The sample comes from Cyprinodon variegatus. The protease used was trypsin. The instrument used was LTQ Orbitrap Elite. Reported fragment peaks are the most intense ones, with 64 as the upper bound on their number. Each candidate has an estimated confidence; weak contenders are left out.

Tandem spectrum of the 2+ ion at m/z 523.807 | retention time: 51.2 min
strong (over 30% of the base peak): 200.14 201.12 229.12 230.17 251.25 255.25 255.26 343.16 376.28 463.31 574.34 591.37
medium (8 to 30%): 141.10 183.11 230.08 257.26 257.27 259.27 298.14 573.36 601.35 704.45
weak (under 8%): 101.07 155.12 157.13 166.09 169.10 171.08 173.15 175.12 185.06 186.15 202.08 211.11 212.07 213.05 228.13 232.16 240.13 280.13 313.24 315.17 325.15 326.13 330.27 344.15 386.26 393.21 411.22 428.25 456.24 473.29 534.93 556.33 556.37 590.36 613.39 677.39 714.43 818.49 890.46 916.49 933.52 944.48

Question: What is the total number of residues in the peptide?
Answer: 7 amino acid residues.

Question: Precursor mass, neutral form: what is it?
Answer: 1045.599 Da, which is the difference m/z − 1.00728 multiplied by 2.

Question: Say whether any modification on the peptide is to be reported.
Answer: Yes, it has a TMT 6/10/11-plex tag on K7.

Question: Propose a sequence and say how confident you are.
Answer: LDNIQSK[TMT6plex] (confident)

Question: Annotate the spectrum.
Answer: 376.28 [y1+ +K[TMT6plex]], 463.31 [y2+ +S], 591.37 [y3+ +Q], 704.45 [y4+ +I], 818.49 [y5+ +N], 933.52 [y6+ +D], 229.12 [b2+ +LD], 343.16 [b3+ +N], 456.24 [b4+ +I], 573.36 [y3-H2O+], 574.34 [y3-NH3+], 916.49 [y6-NH3+], 211.11 [b2-H2O+], 325.15 [b3-H2O+], 326.13 [b3-NH3+], 201.12 [a2+], 315.17 [a3+], 428.25 [a4+], 200.14 [internal NI-CO], 202.08 [internal DN-CO], 228.13 [internal NI], 230.08 [internal DN], 101.07 [imm(Q)], 230.17 [cleaved tag]

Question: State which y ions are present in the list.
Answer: y1, y2, y3, y4, y5 and y6.

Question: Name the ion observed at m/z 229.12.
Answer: The peak at m/z 229.12 is assigned to b2+, which represents the first 2 residues (LD), charge 1+.